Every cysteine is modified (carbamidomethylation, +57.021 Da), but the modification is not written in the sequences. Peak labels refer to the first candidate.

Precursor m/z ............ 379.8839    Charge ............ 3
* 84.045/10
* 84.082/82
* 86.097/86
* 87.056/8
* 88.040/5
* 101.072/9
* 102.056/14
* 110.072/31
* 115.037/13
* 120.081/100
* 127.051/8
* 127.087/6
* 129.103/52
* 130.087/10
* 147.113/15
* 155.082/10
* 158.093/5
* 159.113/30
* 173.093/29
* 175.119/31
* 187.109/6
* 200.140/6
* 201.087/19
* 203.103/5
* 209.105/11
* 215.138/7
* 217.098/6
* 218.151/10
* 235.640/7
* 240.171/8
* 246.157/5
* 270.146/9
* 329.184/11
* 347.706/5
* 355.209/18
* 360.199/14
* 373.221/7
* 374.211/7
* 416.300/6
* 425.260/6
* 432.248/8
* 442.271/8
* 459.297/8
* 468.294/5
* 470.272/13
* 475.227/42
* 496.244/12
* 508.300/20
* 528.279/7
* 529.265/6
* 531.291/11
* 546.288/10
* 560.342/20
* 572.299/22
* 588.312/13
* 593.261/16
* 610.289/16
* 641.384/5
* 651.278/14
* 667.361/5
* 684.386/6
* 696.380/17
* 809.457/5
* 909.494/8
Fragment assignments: 84.05 is immonium E-H2O; 84.08 is immonium K-NH3; 86.10 is immonium L/I; 87.06 is immonium N; 102.06 is immonium E; 110.07 is immonium H; 129.10 is y1-H2O; 130.09 is y1-NH3; 147.11 is y1; 200.14 is b2; 218.15 is y2; 270.15 is b6-NH3^2; 329.18 is b3; 355.21 is y3; 374.21 is parent-NH3^3; 442.27 is b4; 468.29 is y4; 696.38 is y7; 809.46 is y8
Sequences that fit:
  KAELGGNIHAK: firm, 99%
Modifications: none; Elemental formula: C49H84N16O15; Monoisotopic mass: 1136.6302 Da; Error: -0.3 ppm; Explained intensity: 39%; Bond coverage: 7 of 10; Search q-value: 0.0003; Observed mass: 1136.630 Da

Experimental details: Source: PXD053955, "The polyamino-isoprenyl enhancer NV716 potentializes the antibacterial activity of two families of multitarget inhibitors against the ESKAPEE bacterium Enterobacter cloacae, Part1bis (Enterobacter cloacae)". Sample species: Enterobacter cloacae. Conditions of this sample: strain: ATCC 23355; material: cell lysate; extract: streptavidin enrichment of click-labelled proteins. The proteins were cleaved with trypsin. Data acquired on Q Exactive Plus. Fragment peaks have been charge-reduced to 1+ wherever their charge could be determined.